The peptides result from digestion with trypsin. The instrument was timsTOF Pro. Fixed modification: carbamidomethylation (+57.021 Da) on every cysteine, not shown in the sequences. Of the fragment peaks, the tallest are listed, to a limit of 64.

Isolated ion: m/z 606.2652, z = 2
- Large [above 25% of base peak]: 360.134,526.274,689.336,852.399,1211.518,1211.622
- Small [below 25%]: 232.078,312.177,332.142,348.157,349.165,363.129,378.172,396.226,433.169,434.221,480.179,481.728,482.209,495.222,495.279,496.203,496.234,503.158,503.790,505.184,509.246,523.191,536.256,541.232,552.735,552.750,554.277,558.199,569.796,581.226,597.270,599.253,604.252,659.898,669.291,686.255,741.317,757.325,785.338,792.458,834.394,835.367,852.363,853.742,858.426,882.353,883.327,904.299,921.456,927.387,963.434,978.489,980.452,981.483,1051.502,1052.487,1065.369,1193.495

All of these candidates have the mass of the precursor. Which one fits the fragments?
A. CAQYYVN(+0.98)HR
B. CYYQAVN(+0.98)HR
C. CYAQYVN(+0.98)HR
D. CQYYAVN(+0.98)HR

A - CAQYYVN(+0.98)HR.

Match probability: 98%
Explained peaks: precursor 1211.518, y6 852.399, y5 689.336, b3 360.134, y4 526.274, y2 312.177, y7 980.452, b5 686.255, b2 232.078, precursor-H2O^2 597.270, y8 1051.502, b6 785.338, a3 332.142, int YYVN(+0.98) 541.232, y6-NH3 835.367, y7-NH3 963.434, b4-H2O 505.184, b4 523.191, b7-H2O 882.353, y4-NH3 509.246, b7-NH3 883.327